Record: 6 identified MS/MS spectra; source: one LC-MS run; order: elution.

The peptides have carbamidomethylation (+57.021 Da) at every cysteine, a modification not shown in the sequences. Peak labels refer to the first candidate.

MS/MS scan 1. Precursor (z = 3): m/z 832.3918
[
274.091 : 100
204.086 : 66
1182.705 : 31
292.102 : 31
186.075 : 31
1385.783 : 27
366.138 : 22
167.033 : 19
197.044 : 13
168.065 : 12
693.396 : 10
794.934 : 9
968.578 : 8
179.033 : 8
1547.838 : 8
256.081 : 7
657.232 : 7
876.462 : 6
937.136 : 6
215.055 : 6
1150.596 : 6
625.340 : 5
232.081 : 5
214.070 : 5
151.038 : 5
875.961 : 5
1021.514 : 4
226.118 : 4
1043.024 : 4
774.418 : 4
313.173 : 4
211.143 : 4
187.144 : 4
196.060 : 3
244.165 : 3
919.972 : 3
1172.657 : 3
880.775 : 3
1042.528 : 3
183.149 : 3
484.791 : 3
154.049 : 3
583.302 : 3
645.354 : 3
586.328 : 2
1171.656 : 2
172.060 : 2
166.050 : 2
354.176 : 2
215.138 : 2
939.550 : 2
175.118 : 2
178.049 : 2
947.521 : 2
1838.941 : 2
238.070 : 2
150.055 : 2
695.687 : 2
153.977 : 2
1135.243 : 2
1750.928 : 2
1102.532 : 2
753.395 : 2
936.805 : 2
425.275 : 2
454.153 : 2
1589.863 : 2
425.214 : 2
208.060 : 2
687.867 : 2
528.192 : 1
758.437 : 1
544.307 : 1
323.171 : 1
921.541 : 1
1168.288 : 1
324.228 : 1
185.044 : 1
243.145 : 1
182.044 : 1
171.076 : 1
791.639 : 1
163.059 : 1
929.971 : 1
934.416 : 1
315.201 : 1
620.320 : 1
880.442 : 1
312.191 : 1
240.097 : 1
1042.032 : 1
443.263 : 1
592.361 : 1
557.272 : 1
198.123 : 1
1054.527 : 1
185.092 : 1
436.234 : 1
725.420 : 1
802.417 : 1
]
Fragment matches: 244.165 is y2 +PK, 315.201 is y3 +A, 443.263 is y4 +Q, 544.307 is y5 +T, 645.354 is y6 +T, 758.437 is y7 +L, 968.578 is y9 +PI, 484.791 is y9++, 215.138 is b2 +TL, 312.191 is b3 +P, 425.275 is b4 +I, 939.550 is b9, 921.541 is b9-H2O, 187.144 is a2, 168.065 is oxonium HexNAc-2H2O, 186.075 is oxonium HexNAc-H2O, 204.086 is oxonium HexNAc, 274.091 is oxonium NeuAc-H2O, 292.102 is oxonium NeuAc, 366.138 is oxonium HexHexNAc, 528.192 is oxonium Hex2HexNAc, 657.232 is oxonium HexHexNAcNeuAc, 693.396 is Y1++, 1182.705 is Y0, 1385.783 is Y1, 183.149 is int(LP-CO), 211.143 is int(LP), 324.228 is int(LPI)
Candidates:
- TLPILTTQAPK with O-linked sugar of composition HexNAc2Hex2NeuAc2 (+1312.455 Da) (unlocalised) 90%

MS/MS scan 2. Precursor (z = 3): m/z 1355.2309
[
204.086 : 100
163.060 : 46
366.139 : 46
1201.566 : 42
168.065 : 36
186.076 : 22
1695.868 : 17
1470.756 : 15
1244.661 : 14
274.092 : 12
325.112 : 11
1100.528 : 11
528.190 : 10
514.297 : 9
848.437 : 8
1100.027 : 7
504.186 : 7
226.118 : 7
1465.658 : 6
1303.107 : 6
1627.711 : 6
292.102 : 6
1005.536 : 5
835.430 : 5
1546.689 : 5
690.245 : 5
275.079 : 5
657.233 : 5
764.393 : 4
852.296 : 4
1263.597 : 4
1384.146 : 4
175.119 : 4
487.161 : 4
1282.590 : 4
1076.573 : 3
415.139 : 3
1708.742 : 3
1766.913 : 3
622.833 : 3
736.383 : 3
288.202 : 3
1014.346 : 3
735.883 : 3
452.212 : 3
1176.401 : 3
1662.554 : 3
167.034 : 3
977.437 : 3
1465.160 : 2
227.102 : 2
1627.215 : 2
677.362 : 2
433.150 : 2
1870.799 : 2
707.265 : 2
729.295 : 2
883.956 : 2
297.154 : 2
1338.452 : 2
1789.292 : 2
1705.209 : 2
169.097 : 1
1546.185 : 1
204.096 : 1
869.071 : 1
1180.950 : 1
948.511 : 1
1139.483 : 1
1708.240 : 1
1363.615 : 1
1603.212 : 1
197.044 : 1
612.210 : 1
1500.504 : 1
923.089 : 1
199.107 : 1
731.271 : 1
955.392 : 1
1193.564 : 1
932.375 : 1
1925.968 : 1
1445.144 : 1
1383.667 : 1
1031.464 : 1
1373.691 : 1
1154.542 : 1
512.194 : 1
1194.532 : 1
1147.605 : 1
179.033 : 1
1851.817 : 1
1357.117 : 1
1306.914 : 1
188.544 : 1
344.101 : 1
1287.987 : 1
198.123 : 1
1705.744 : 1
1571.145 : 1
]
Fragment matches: 175.119 is y1 +R, 288.202 is y2 +L, 514.297 is y4 +PE, 677.362 is y5 +Y, 764.393 is y6 +S, 835.430 is y7 +A, 948.511 is y8 +L, 1005.536 is y9 +G, 1076.573 is y10 +A, 1147.605 is y11 +A, 1244.661 is y12 +P, 622.833 is y12++, 1470.756 is y14 +PE, 735.883 is y14++, 1695.868 is y16 +PQ, 848.437 is y16++, 1766.913 is y17 +A, 883.956 is y17++, 275.079 is b2 +NC, 433.150 is b4 +SA, 504.186 is b5 +A, 729.295 is b7 +PQ, 955.392 is b9 +PE, 344.101 is b3-H2O, 415.139 is b4-H2O, 487.161 is b5-NH3, 168.065 is oxonium HexNAc-2H2O, 186.076 is oxonium HexNAc-H2O, 204.086 is oxonium HexNAc, 366.139 is oxonium HexHexNAc, 528.190 is oxonium Hex2HexNAc, 869.071 is Y2+++, 923.089 is Y3+++, 1100.027 is Y0++, 1201.566 is Y1++, 1303.107 is Y2++, 1465.160 is Y4++, 1546.185 is Y5++, 169.097 is int(AP), 198.123 is int(PQ-CO), 199.107 is int(PE-CO), 226.118 is int(PQ), 227.102 is int(PE), 297.154 is int(APQ), 452.212 is int(PQPE), 736.383 is y14++ 13C, 1100.528 is Y0++ 13C, 1465.658 is Y4++ 13C, 1546.689 is Y5++ 13C
Candidates:
- NCSAAPQPEPAAGLASYPELR, glycosylated (about 1865 Da of glycan, composition uncertain) 90%

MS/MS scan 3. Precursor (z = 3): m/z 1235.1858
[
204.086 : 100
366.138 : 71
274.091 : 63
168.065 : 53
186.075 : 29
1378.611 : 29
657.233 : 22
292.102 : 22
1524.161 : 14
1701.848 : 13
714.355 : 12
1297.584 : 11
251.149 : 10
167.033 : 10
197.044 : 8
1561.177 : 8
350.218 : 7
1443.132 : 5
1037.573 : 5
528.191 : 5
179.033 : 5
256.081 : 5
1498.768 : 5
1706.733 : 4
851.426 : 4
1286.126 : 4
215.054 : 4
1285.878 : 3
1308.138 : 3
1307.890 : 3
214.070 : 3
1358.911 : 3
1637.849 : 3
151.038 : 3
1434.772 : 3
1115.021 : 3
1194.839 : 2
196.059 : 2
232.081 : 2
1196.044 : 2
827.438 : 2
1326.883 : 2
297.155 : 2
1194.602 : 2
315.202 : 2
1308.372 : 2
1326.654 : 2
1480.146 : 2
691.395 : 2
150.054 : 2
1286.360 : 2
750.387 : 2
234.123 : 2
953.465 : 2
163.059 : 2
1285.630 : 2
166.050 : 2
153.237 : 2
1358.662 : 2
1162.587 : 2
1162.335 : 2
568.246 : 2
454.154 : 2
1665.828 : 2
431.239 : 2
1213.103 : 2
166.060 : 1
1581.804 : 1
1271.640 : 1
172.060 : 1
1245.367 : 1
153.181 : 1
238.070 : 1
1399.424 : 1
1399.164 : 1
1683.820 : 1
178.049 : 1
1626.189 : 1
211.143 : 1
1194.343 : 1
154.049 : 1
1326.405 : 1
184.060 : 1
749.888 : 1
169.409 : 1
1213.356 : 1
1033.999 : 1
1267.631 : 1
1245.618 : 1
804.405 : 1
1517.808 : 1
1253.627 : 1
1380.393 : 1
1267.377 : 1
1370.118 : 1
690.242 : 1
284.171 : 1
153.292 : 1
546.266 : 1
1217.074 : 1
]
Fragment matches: 284.171 is y2 +HK, 431.239 is y3 +F, 546.266 is y4 +D, 714.355 is y6 +PA, 827.438 is y7 +L, 1037.573 is y9 +PL, 1271.640 is y11 +SM(ox), 1253.627 is y11-H2O, 297.155 is b3-H2O, 168.065 is oxonium HexNAc-2H2O, 186.075 is oxonium HexNAc-H2O, 204.086 is oxonium HexNAc, 274.091 is oxonium NeuAc-H2O, 292.102 is oxonium NeuAc, 366.138 is oxonium HexHexNAc, 528.191 is oxonium Hex2HexNAc, 657.233 is oxonium HexHexNAcNeuAc, 749.888 is Y0++, 851.426 is Y1++, 1033.999 is Y3++, 1115.021 is Y4++, 1196.044 is Y5++, 1498.768 is Y0, 1701.848 is Y1, 211.143 is int(PL), 568.246 is int(PADFH), 750.387 is Y0++ 13C
Candidates:
- N(HexNAc4Hex5NeuAc2)LSM(ox)PLLPADFHK 90%
Cleavages seen: 7 of 12

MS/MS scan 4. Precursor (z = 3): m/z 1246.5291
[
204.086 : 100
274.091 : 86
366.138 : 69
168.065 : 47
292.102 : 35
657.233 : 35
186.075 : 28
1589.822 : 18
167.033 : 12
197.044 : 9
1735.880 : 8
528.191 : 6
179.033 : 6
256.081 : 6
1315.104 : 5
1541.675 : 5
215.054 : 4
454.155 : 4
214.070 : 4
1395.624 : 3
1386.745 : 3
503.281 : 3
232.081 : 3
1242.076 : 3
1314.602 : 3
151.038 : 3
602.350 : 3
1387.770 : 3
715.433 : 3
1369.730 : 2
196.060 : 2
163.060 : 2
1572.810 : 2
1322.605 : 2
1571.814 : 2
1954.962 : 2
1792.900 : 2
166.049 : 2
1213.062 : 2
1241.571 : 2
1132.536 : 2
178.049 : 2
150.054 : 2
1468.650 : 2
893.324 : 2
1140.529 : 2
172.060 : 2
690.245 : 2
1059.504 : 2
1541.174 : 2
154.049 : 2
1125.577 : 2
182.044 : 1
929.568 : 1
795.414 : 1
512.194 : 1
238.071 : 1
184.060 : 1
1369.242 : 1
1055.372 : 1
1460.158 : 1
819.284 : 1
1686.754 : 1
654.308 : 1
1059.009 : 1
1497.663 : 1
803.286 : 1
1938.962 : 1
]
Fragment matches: 503.281 is y4, 602.350 is y5 +V, 715.433 is y6 +L, 929.568 is y8 +TL, 654.308 is b6-H2O, 168.065 is oxonium HexNAc-2H2O, 186.075 is oxonium HexNAc-H2O, 204.086 is oxonium HexNAc, 274.091 is oxonium NeuAc-H2O, 292.102 is oxonium NeuAc, 366.138 is oxonium HexHexNAc, 512.194 is oxonium HexHexNAcFuc, 528.191 is oxonium Hex2HexNAc, 657.233 is oxonium HexHexNAcNeuAc, 795.414 is Y1++, 1059.009 is Y4++, 1386.745 is Y0, 1589.822 is Y1, 1735.880 is Y1+Fuc, 1792.900 is Y2, 1938.962 is Y2+Fuc, 1954.962 is Y3, 1059.504 is Y4++ 13C
Candidates:
- EVN(HexNAc4Hex5Fuc1NeuAc2)DTLLVNELK 90%
Cleavages seen: 4 of 11

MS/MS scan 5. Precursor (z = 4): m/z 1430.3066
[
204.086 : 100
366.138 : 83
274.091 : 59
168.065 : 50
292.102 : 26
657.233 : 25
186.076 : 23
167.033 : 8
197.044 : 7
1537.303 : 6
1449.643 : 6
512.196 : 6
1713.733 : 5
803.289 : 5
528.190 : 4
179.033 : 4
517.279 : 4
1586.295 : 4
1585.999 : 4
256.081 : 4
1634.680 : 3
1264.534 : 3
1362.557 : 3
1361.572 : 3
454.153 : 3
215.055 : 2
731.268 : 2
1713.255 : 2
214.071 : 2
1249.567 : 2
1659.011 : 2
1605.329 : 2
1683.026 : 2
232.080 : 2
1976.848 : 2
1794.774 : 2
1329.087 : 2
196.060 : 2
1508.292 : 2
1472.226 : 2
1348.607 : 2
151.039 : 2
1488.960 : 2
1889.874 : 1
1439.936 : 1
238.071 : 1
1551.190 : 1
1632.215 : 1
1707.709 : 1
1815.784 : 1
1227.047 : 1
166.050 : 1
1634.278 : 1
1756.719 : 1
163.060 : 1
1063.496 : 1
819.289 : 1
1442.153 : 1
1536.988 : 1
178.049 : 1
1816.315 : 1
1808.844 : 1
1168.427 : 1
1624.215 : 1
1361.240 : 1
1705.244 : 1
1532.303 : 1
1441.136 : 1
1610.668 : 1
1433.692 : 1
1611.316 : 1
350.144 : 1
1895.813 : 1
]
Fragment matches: 517.279 is y4, 1063.496 is y8, 1249.567 is y9 +W, 1433.692 is y11 +AL, 1227.047 is y20++, 168.065 is oxonium HexNAc-2H2O, 186.076 is oxonium HexNAc-H2O, 204.086 is oxonium HexNAc, 274.091 is oxonium NeuAc-H2O, 292.102 is oxonium NeuAc, 366.138 is oxonium HexHexNAc, 528.190 is oxonium Hex2HexNAc, 657.233 is oxonium HexHexNAcNeuAc, 1449.643 is Y1++, 1551.190 is Y2++, 1632.215 is Y3++, 1713.255 is Y4++
Candidates:
- ELPGVCNETMMALWEECKPCLK carrying about 3023 Da of N-glycan of unsettled composition 90%

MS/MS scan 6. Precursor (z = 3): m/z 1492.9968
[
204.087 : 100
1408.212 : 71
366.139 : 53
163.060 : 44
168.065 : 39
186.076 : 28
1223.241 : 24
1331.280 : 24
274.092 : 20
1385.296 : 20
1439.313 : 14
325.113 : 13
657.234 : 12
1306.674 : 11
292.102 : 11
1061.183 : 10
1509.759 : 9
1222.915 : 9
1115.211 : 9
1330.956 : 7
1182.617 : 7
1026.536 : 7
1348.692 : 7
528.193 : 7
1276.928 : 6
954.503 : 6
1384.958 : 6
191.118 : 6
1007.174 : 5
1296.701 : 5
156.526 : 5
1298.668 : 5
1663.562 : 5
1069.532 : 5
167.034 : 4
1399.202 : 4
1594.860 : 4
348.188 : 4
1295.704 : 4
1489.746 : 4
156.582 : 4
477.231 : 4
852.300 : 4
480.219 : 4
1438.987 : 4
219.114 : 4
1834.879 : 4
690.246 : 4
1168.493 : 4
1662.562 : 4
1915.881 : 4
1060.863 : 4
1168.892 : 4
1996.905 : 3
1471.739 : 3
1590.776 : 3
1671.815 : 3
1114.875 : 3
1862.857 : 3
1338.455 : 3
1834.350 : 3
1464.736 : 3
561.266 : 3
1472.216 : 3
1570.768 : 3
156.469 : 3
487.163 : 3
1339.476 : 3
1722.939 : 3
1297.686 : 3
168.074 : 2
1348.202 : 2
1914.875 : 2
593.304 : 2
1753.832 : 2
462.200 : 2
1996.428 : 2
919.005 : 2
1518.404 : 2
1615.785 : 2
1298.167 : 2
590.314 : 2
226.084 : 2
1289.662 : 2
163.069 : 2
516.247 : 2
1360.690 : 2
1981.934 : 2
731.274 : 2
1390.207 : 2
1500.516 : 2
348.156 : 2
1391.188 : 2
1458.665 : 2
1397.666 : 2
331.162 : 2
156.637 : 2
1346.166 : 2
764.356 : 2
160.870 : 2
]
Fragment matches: 348.188 is y3 +NSK, 477.231 is y4 +E, 590.314 is y5 +L, 954.503 is y8 +HNL, 1069.532 is y9 +D, 1182.617 is y10 +L, 1295.704 is y11 +I, 1594.860 is y13 +WL, 1722.939 is y14 +Q, 1026.536 is y17++ +TDL, 219.114 is b2 +AF, 348.156 is b3 +E, 462.200 is b4 +N, 561.266 is b5 +V, 331.162 is y3-NH3, 191.118 is a2, 168.065 is oxonium HexNAc-2H2O, 186.076 is oxonium HexNAc-H2O, 204.087 is oxonium HexNAc, 366.139 is oxonium HexHexNAc, 528.193 is oxonium Hex2HexNAc, 1060.863 is Y3+++, 1114.875 is Y4+++, 1168.892 is Y5+++, 1306.674 is Y0++, 1408.212 is Y1++, 1509.759 is Y2++, 1590.776 is Y3++, 1671.815 is Y4++, 480.219 is int(LDHN), 1115.211 is Y4+++ 13C, 1296.701 is y11 13C
Candidates:
- AFENVTDLQWLILDHNLLENSK carrying about 1865 Da of N-glycan of unsettled composition 90%

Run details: Peptides were generated by digestion with trypsin. These are HCD spectra.